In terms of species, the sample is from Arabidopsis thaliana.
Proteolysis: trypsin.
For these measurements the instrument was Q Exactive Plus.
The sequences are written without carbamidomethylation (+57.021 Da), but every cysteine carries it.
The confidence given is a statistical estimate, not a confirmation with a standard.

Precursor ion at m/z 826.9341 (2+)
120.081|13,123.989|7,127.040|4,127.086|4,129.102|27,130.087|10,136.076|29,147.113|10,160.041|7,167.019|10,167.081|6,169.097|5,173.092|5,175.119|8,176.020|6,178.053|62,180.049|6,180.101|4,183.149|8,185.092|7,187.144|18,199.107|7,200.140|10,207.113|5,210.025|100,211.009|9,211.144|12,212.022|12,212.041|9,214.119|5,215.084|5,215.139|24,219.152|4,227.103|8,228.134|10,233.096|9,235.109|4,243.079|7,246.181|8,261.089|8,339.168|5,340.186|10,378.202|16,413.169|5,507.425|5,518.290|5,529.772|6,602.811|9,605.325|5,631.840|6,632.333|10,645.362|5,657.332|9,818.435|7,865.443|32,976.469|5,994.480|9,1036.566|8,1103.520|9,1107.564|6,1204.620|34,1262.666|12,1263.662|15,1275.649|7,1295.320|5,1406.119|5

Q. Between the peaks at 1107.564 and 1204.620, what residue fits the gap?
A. A residue mass of 97.053, that of proline (P), matches the observed gap of 97.056.

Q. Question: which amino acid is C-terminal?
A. Lysine, i.e. K.

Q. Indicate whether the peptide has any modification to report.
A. No.

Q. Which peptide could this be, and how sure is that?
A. TLYAPIEPYSSGNLK [0.99]

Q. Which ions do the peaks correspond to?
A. y1 +K (147.113), y5 (518.290), y6 +S (605.325), y8 +PY (865.443), y9 +E (994.480), y10 +I (1107.564), y11 +P (1204.620), y11++ (602.811), y12 +A (1275.649), b2 +TL (215.139), b3 +Y (378.202), y1-H2O (129.102), y1-NH3 (130.087), y9-H2O (976.469), a2 (187.144), int(PIE) (340.186), imm. Y (136.076)

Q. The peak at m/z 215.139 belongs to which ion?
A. m/z 215.139 is identified as b2, representing the first 2 residues (TL), charge 1+.

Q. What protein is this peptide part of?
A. Proline iminopeptidase (PIP, P93732), residues 65 to 79 (shared; other genes: 4).